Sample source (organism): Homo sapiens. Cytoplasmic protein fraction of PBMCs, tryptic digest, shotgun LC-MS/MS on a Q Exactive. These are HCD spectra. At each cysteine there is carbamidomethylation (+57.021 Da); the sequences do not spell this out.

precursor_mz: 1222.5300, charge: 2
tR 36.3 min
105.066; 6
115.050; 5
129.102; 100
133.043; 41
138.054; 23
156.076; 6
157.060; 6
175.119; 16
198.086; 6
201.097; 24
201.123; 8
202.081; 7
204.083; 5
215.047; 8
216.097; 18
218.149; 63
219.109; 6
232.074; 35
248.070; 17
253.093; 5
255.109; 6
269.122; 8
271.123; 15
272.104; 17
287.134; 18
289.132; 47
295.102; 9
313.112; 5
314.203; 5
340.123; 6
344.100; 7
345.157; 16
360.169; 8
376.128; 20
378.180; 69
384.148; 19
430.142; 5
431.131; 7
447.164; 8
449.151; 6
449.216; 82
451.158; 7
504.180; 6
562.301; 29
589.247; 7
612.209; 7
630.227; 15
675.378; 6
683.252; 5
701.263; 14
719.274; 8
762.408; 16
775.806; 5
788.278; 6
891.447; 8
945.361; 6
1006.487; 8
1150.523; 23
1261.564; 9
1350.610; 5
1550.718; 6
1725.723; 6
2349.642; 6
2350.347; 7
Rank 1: GGSCSQAASSNSAQGSDESLIACKA with an M+1 precursor
Assignment confidence: high
Alternative assignments: n/a
Modified residues: only the fixed ones | Chemical formula: C93H155N31O42S2 | Calculated monoisotopic mass: 2442.0387 Da | Share of listed intensity explained: 51% | Precursor neutral mass: 2443.045 Da (M+1 peak)
What each peak is: y4 = 449.216 | y3 = 378.180 | y2 = 218.149 | imm. C(cam) = 133.043 | y5 = 562.301 | y11 = 1150.523 | CSQ internal = 376.128 | SQA internal = 287.134 | y7 = 762.408 | IAC internal = 345.157 | b7-H2O = 630.227 | b8-H2O = 701.263 | y12-NH3 = 1261.564 | y3-H2O = 360.169 | b8 = 719.274 | y8 = 891.447 | CSQA internal = 447.164 | SQA-H2O internal = 269.122 | y9 = 1006.487 | y2-NH3 = 201.123 | b4-H2O = 344.100 | b5-H2O = 431.131 | b3 = 202.081 | y15 = 1550.718 | b5 = 449.151 | y6 = 675.378 | b2 = 115.050